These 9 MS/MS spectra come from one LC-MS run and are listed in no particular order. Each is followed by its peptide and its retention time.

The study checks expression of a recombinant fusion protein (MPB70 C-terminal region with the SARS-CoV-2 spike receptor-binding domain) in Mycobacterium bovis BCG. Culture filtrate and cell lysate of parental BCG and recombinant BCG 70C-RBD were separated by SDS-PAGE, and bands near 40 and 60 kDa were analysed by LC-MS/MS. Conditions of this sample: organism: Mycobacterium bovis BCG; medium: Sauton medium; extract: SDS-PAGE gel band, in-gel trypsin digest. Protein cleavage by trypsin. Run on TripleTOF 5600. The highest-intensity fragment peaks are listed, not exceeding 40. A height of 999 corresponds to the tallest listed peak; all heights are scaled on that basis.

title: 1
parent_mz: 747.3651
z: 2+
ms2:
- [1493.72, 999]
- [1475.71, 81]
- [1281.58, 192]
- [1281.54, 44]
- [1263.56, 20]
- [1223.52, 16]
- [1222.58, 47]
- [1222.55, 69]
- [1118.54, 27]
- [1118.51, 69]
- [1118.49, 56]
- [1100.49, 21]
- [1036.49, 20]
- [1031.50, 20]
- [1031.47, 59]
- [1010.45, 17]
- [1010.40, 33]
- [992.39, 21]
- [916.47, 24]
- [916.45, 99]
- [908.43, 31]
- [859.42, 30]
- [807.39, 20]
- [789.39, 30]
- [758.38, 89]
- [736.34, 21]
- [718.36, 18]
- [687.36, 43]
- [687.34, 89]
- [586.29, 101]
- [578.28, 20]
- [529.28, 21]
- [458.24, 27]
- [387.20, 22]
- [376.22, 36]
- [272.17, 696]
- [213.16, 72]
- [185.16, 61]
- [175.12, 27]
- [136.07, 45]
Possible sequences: {"LVYSDGTATGAADPR": "firm"}
Peak annotations: 1493.72: precursor, 272.17: y2, 1281.58: y13, 586.29: y6, 916.45: y10, 758.38: y8, 687.34: y7, 213.16: b2, 1118.51: y12, 1222.55: b13, 185.16: a2, 1031.47: y11, 136.07: imm. Y, 376.22: b3, 908.43: b9, 859.42: y9, 789.39: b8-H2O, 175.12: y1, 458.24: y4, 387.20: y3, 736.34: b7, 1100.49: y12-H2O, 529.28: y5, 1263.56: y13-H2O, 578.28: b5, 807.39: b8, 1036.49: b11
tR = 15.0 min

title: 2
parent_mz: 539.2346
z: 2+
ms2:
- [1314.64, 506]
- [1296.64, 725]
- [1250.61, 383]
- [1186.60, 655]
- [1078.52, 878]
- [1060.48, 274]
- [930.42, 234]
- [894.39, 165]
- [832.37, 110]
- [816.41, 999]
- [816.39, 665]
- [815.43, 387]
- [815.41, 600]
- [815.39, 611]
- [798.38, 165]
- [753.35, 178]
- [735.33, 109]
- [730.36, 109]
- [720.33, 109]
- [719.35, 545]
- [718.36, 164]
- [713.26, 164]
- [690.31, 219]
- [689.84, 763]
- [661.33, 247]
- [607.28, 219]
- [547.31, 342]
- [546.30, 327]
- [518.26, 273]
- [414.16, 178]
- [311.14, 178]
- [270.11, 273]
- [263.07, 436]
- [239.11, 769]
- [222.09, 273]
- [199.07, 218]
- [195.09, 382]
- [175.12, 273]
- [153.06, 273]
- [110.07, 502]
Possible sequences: {"M[Oxidation]DPGDSGQVR": "firm"}
Peak annotations: 815.41: y8, 263.07: b2, 546.30: y5, 175.12: y1, 661.33: y6, 930.42: y9, 199.07: b2-CH4SO, 798.38: y8-NH3, 718.36: y7
tR = 10.3 min

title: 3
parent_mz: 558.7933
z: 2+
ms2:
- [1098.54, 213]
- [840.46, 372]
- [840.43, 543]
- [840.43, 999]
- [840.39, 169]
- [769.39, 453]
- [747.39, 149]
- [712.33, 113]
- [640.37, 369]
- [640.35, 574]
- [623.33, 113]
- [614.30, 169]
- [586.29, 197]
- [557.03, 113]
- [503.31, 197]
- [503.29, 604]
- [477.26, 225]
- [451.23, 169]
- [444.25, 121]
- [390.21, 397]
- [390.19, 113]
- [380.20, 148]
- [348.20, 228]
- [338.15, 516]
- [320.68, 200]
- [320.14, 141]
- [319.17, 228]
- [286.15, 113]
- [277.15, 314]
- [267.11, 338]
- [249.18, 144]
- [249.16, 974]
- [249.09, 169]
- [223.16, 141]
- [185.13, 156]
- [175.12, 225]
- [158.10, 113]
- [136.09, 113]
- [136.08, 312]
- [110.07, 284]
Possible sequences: {"YLAEHIAGSR": "firm"}
Peak annotations: 249.16: a2, 503.29: y5, 640.35: y6, 840.43: y8, 338.15: int AEH, 769.39: y7, 390.21: y4, 267.11: int EH, 277.15: b2, 136.08: imm. Y, 110.07: imm. H, 348.20: b3, 175.12: y1, 477.26: y9 2+, 320.68: y6 2+, 451.23: int LAEH, 614.30: b5, 185.13: int LA, 623.33: y6-NH3
tR = 13.8 min

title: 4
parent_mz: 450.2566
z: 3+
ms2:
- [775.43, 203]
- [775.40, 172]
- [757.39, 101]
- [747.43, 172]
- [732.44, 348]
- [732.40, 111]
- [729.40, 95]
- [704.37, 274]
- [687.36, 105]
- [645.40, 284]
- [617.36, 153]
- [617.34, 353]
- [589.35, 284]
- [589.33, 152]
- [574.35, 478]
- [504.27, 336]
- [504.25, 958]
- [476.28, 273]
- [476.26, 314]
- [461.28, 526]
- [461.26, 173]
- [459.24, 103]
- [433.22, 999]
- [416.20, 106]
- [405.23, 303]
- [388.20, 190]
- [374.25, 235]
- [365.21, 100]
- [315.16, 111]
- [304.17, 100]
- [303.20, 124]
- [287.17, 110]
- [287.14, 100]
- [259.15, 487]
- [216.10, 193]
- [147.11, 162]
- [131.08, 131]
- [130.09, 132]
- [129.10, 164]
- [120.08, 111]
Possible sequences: {"RFEALSALSAGVK": "firm"}
Peak annotations: 433.22: b3, 504.25: b4, 461.28: y5, 574.35: y6, 617.34: b5, 732.44: y8, 405.23: a3, 589.35: a5, 645.40: y7, 704.37: b6, 374.25: y4, 216.10: int SAG, 388.20: b7 2+, 775.40: b7, 129.10: y1-H2O, 147.11: y1, 130.09: y1-NH3, 303.20: y3, 120.08: imm. F, 315.16: int SAGV, 416.20: b3-NH3, 757.39: b7-H2O
tR = 19.6 min

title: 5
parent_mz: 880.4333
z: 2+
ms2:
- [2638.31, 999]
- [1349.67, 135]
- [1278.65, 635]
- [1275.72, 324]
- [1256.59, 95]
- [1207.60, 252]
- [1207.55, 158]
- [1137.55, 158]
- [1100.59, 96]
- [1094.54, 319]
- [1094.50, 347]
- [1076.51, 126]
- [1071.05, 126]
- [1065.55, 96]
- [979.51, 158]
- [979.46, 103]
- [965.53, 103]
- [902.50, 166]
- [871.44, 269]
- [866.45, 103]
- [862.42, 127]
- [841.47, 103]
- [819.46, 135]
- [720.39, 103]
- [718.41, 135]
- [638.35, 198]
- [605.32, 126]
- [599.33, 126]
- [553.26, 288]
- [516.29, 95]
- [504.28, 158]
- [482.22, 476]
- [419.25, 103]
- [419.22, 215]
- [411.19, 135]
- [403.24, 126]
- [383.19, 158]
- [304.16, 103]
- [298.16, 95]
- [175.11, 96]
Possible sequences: {"[Gln->pyro-Glu]-QADIAALDC[Carbamidomethyl]TLTTVER": "firm"}
Peak annotations: 1278.65: y11, 482.22: b5, 1094.50: y9, 553.26: b6, 871.44: precursor-H2O 2+, 1207.60: y10, 504.28: y4, 979.51: y8, 411.19: b4, 718.41: y6, 819.46: y7, 1349.67: y12, 605.32: y5, 1076.51: y9-H2O, 304.16: y2, 1256.59: b12
tR = 25.2 min

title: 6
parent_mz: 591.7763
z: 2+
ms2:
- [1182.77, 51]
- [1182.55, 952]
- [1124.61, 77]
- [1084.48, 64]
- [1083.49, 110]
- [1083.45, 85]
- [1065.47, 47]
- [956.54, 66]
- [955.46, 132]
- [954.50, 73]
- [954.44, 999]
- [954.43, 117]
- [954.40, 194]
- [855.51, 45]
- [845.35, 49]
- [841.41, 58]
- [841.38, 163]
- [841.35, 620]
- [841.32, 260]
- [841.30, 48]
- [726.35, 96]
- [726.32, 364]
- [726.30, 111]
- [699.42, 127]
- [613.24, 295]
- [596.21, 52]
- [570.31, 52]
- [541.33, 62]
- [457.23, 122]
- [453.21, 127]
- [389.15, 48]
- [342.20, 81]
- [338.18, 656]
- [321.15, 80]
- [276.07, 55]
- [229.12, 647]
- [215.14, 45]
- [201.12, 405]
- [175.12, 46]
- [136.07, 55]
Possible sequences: {"VEIDLC[Carbamidomethyl]DYR": "firm"}
Peak annotations: 1182.55: precursor, 338.18: y2, 229.12: b2, 841.35: y6, 201.12: a2, 726.32: y5, 613.24: y4, 453.21: y3, 457.23: b4, 954.43: y7, 1083.49: y8, 342.20: b3, 321.15: y2-NH3, 136.07: imm. Y, 570.31: b5, 596.21: y4-NH3, 845.35: b7, 1065.47: y8-H2O, 175.12: y1
tR = 19.5 min

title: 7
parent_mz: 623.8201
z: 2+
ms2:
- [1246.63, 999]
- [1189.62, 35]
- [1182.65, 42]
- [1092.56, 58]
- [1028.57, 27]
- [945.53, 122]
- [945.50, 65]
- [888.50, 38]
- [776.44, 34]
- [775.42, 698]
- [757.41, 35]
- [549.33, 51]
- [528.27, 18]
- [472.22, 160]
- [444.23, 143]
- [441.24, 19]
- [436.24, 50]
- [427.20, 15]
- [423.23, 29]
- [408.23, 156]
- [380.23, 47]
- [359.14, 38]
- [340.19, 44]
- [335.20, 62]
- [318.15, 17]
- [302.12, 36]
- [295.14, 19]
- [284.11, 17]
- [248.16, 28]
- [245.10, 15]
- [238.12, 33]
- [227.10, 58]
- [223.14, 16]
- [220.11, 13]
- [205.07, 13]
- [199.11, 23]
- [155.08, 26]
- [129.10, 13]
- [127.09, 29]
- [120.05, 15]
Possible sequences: {"GPM[Oxidation]GLPELTSTK": "firm"}
Peak annotations: 1246.63: precursor, 775.42: y7, 472.22: b5, 408.23: b5-CH4SO, 444.23: a5, 945.53: y9, 335.20: y3, 1092.56: y10, 227.10: int PE, 549.33: y5, 436.24: y4, 340.19: int LPE, 359.14: b4, 888.50: y8, 302.12: b3, 1189.62: y11, 757.41: y7-H2O, 238.12: b3-CH4SO, 127.09: a2, 248.16: y2, 1028.57: y10-CH4SO, 155.08: b2, 441.24: int PELT, 528.27: int PELTS, 318.15: int M[Oxidation]GL, 284.11: b3-H2O, 245.10: int PM[Oxidation], 129.10: y1-H2O, 205.07: int M[Oxidation]G
tR = 17.6 min

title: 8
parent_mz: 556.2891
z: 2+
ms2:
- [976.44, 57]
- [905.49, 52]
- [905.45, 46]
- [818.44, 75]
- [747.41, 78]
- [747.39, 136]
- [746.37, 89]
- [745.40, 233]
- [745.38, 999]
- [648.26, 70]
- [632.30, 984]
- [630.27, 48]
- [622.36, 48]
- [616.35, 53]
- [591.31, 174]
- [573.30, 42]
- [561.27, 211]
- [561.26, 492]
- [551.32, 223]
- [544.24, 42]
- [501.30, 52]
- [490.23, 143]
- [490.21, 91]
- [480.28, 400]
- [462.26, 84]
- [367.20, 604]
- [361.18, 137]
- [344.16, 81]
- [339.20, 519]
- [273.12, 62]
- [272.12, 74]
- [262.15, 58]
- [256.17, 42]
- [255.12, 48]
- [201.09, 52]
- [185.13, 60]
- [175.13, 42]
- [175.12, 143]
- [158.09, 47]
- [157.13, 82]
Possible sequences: {"[Gln->pyro-Glu]-QAAILAAEADR": "firm"}
Peak annotations: 745.38: y7, 632.30: y6, 367.20: b4, 339.20: a4, 561.26: y5, 480.28: b5, 551.32: b6, 175.12: y1, 490.23: y4, 361.18: y3, 157.13: int AI-CO, 344.16: y3-NH3, 273.12: y2-NH3, 185.13: int AI, 201.09: int AE, 622.36: b7, 158.09: y1-NH3, 256.17: int AAI, 544.24: y5-NH3
tR = 20.8 min

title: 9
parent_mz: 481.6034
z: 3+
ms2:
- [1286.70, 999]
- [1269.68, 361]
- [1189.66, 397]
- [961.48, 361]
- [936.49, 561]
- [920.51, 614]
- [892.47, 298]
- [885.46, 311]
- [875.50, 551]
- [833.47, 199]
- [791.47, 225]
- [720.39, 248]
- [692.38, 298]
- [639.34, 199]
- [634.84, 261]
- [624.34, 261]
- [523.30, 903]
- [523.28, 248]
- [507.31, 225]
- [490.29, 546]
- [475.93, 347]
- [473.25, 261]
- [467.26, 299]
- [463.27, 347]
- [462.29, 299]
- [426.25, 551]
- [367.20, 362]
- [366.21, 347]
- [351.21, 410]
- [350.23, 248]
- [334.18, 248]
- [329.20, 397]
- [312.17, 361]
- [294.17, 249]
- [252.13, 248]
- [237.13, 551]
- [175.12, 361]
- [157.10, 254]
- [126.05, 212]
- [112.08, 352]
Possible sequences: {"RPPRPSQTPPPGR": "firm"}
Peak annotations: 1286.70: y12, 523.30: y5, 920.51: b8, 936.49: y9, 237.13: b2-NH3, 426.25: y4, 490.29: b4-NH3, 351.21: b3, 329.20: y3, 1189.66: y11, 312.17: y3-NH3, 1269.68: y12-NH3, 175.12: y1, 475.93: precursor-NH3 3+, 624.34: y6, 634.84: b12 2+, 294.17: b5-NH3 2+, 252.13: int PPG, 334.18: b3-NH3, 507.31: b4
tR = 9.8 min